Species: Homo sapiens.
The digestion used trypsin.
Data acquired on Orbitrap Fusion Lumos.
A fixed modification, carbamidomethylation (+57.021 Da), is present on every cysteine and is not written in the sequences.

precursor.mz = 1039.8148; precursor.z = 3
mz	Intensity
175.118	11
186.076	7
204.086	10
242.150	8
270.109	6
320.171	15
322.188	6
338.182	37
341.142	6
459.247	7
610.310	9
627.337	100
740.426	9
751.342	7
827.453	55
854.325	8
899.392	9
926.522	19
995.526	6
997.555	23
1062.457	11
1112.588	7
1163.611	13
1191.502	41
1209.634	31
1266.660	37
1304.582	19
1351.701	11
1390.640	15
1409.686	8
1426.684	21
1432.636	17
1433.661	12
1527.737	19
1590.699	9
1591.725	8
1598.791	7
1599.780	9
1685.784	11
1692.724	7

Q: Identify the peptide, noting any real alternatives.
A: {"SLHPSFDDYELQSATCGPDAVSIPAHFR": "99%"}

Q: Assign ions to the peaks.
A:
ion	m/z
y_1	175.118
LQ internal	242.150
GPD internal	270.109
b_3-H2O	320.171
y_2	322.188
b_3	338.182
y_3	459.247
y_5-NH3	610.310
y_5	627.337
y_6	740.426
b_13-H2O++	751.342
y_7	827.453
b_8	899.392
y_8	926.522
y_9	997.555
b_9	1062.457
y_10	1112.588
b_10	1191.502
y_11	1209.634
y_12	1266.660
b_11	1304.582
y_25++	1390.640
y_13-NH3	1409.686
y_13	1426.684
b_12	1432.636
y_14	1527.737
b_14	1590.699
y_15	1598.791
y_16	1685.784

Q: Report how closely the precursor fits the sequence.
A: Theoretical m/z = 1039.8172, thus error = -2.3 ppm.

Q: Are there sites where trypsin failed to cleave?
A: None.